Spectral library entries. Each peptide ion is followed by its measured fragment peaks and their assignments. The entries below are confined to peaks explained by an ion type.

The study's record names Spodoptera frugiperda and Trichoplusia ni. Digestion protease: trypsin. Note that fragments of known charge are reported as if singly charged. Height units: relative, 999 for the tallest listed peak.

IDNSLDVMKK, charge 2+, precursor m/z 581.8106
129.102	153	y1-H2O+
130.086	38	y1-NH3+
147.113	121	y1+
201.124	186	a2+
229.119	274	b2+
260.142	43	internal MK
275.210	125	y2+
316.150	38	internal SLD
406.249	62	y3+
412.186	40	b4-H2O+
459.245	52	y8-NH3++
505.317	133	y4+
620.346	167	y5+
733.428	174	y6+
820.456	268	y7+
917.480	41	y8-NH3+
934.499	615	y8+
1032.509	63	y9-NH3+
1049.531	999	y9+
Certainty: near certain, 99%

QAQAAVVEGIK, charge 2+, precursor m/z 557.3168
129.102	667	y1-H2O+
130.086	468	y1-NH3+
147.113	845	y1+
172.108	398	a2+
182.092	509	b2-H2O+
183.076	347	b2-NH3+
200.103	402	b2+
229.118	121	internal VE
242.149	123	internal AAV
260.196	140	y2+
286.139	206	internal VEG
310.150	155	b3-H2O+
311.134	999	b3-NH3+
317.218	516	y3+
382.171	329	b4-NH3+
446.260	342	y4+
452.222	140	b5-H2O+
453.209	106	b5-NH3+
545.329	436	y5+
551.293	231	b6-H2O+
644.396	321	y6+
715.433	408	y7+
786.470	388	y8+
836.426	170	b9-H2O+
896.518	161	y9-H2O+
914.530	142	y9+
Certainty: near certain, 99%

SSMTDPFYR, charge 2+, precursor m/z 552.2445
112.087	18	Imm-R-NH3
120.081	208	Imm-F
136.076	104	Imm-Y
147.076	145	a2+
157.061	32	b2-H2O+
158.092	47	y1-NH3+
175.072	99	b2+
175.119	227	y1+
185.092	25	internal DP-CO
191.085	31	internal SM-CO
199.071	18	internal TD-H2O
205.100	33	internal MT-CO
213.086	29	internal DP
215.085	20	internal MT-H2O
217.081	20	internal TD
217.134	40	internal PF-CO
219.080	20	internal SM
233.095	32	internal MT
245.129	45	internal PF
288.101	47	b3-H2O+
321.156	51	y2-NH3+
338.182	29	y2+
485.251	33	y3+
565.277	74	y4-NH3+
582.304	999	y4+
697.329	60	y5+
798.377	104	y6+
929.418	47	y7+
Certainty: near certain, 99%

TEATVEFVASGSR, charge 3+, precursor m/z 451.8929
120.081	281	Imm-F
158.092	23	y1-NH3+
159.077	13	internal AS
173.092	15	internal AT
173.128	13	internal TV-CO
175.119	85	y1+
201.123	42	internal TV
203.103	71	a2+
229.118	54	internal VE
231.096	99	b2+
245.124	18	y2-NH3+
284.128	19	b3-H2O+
302.135	87	b3+
319.172	114	y3+
330.168	20	internal TVE
385.170	82	b4-H2O+
389.178	21	y4-NH3+
401.202	31	internal EATV
403.182	52	b4+
406.204	420	y4+
459.229	57	y5-H2O+
460.220	46	y5-NH3+
477.242	999	y5+
484.239	109	b5-H2O+
502.252	19	b5+
576.310	230	y6+
613.284	145	b6-H2O+
631.299	117	b6+
723.380	110	y7+
760.354	52	b7-H2O+
778.359	20	b7+
852.418	37	y8+
Certainty: near certain, 99%